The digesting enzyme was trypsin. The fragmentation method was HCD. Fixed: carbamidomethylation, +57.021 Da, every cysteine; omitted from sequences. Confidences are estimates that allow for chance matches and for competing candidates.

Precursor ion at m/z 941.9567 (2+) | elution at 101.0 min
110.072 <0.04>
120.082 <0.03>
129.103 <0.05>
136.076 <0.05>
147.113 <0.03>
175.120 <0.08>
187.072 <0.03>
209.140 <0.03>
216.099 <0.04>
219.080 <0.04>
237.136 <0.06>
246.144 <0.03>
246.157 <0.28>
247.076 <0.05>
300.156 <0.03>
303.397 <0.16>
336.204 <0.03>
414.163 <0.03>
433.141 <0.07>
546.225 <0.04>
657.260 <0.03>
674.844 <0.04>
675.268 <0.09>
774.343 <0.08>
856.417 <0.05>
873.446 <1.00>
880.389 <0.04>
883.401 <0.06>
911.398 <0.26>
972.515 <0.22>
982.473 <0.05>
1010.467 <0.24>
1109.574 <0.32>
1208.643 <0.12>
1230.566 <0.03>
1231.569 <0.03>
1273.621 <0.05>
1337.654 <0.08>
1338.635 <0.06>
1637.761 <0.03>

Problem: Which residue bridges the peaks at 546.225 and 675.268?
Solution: With a residue mass of 129.043, glutamate (E) matches the gap of 129.043.

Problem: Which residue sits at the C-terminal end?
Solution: Arginine [R].

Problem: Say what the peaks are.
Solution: 175.120 is y1; 246.157 is y2; 873.446 is y8; 972.515 is y9; 1109.574 is y10; 1208.643 is y11; 247.076 is b2; 433.141 is b4; 546.225 is b5; 675.268 is b6; 774.343 is b7; 911.398 is b8; 1010.467 is b9; 1637.761 is b15; 856.417 is y8-NH3; 657.260 is b6-H2O; 219.080 is a2; 883.401 is a8; 982.473 is a9; 187.072 is int(EG); 209.140 is int(VH-CO); 237.136 is int(VH); 300.156 is int(EGL); 336.204 is int(VHV); 110.072 is Imm-H

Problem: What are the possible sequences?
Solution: DMEGLEVHVPSTINDAR
Chance of being right: 0.99

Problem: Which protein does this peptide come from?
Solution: Adrenodoxin-like protein 2, mitochondrial (Fdx2, Q8SZA8), residues 134 to 150.